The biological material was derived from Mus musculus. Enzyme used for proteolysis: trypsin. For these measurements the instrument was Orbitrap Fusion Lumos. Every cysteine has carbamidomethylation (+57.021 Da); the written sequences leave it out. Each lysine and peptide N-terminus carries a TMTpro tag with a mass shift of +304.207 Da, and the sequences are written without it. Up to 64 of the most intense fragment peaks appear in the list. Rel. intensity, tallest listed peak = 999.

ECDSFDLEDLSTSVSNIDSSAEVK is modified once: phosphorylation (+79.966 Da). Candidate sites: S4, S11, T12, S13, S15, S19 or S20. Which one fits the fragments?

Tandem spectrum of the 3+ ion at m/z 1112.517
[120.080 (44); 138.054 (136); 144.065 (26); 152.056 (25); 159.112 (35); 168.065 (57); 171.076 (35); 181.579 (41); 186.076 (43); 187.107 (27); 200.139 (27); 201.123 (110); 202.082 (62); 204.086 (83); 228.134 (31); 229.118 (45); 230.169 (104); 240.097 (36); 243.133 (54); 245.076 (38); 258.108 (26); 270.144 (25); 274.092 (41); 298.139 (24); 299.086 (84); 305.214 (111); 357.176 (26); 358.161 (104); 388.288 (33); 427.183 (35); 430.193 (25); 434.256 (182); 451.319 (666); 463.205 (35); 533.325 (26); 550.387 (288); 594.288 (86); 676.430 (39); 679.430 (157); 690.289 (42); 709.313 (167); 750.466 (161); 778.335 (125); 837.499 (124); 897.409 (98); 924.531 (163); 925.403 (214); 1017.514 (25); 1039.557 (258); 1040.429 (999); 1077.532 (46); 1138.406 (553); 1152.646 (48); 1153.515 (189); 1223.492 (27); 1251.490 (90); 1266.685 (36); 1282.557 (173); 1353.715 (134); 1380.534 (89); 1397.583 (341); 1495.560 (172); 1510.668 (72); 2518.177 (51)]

When tested against b6+ at 1138.406, b7+ at 1251.490 and b9+ at 1495.560, the placement at S4 holds and the placement at S11 does not. Compatible with b6+ at 1138.406, b7+ at 1251.490 and b9+ at 1495.560: S4. Not compatible: T12. The site that agrees with b6+ at 1138.406, b7+ at 1251.490 and b9+ at 1495.560 is S4 and not S13. It is on S4, making the peptide ECDS[+79.9663]FDLEDLSTSVSNIDSSAEVK.

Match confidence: confident
Identified fragments:
- immonium F, 120.080
- SV-CO internal, 159.112
- SV internal, 187.107
- NI-CO internal, 200.139
- LS internal, 201.123
- SN internal, 202.082
- NI internal, 228.134
- DL internal, 229.118
- LE internal, 243.133
- ED internal, 245.076
- tag ion, 305.214
- DLE internal, 358.161
- SNID internal, 430.193
- b1+, 434.256
- y1+, 451.319
- y2+, 550.387
- b2+, 594.288
- y3+, 679.430
- b3+, 709.313
- y4+, 750.466
- b4-H3PO4+, 778.335
- y5+, 837.499
- y6+, 924.531
- b5-H3PO4+, 925.403
- y7+, 1039.557
- b6-H3PO4+, 1040.429
- b6+, 1138.406
- y8+, 1152.646
- b7-H3PO4+, 1153.515
- a7+, 1223.492
- b7+, 1251.490
- y9+, 1266.685
- b8-H3PO4+, 1282.557
- y10+, 1353.715
- b8+, 1380.534
- b9-H3PO4+, 1397.583
- b9+, 1495.560
- b10-H3PO4+, 1510.668